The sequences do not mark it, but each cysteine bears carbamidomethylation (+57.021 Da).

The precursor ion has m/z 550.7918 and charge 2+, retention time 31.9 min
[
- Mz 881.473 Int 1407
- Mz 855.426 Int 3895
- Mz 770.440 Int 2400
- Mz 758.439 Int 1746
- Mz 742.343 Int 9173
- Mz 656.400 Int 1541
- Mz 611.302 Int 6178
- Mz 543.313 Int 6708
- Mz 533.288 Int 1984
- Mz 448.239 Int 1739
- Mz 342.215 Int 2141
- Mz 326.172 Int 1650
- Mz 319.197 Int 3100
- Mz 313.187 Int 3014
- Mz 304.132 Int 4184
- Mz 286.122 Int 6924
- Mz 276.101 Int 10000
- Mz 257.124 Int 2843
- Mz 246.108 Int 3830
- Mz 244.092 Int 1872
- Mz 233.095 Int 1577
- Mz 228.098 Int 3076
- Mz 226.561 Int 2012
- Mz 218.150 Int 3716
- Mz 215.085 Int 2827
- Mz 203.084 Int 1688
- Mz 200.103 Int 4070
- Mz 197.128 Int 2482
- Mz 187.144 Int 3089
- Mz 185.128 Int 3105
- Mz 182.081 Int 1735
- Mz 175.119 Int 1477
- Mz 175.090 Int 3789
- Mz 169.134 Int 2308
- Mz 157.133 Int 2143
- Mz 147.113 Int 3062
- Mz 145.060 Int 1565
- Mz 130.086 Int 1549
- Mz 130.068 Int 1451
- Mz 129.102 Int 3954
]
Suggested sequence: MAQNLPVEAK
Confidence: 99%
Elemental formula: C47H81N13O15S; Matched intensity: 25%; Bonds covered: 6 of 9; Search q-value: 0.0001; Protein match: Prepilin-type N-terminal cleavage/methylation domain-containing protein (Ferpe_1224, H9UCR9); Neutral mass: 1099.569 Da; Order not fixed by the main ion series: M1-A2, P6-E8
Assignments:
y1-H2O	129.10
y1-NH3	130.09
y1	147.11
a2	175.09
b2	203.08
y2	218.15
int(PVE)	326.17
y5	543.31
y6	656.40
y7	770.44
y8-NH3	881.47
Likely also present: SGTLMYETAK (2+, m/z 550.77): b2 145.06, b3 246.11, y3 319.20, y4 448.24, y5 611.30, y6 742.34, y7 855.43

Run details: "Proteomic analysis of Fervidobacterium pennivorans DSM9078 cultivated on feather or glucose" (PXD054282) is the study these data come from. The sample under study is from Fervidobacterium pennivorans DSM 9078. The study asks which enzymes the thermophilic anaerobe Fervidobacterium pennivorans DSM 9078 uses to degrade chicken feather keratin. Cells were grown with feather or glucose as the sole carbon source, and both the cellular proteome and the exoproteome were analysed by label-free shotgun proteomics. The sample: strain: DSM 9078; genome: CP003260. Cleaved with trypsin. The measurements were made on Orbitrap Exploris 480.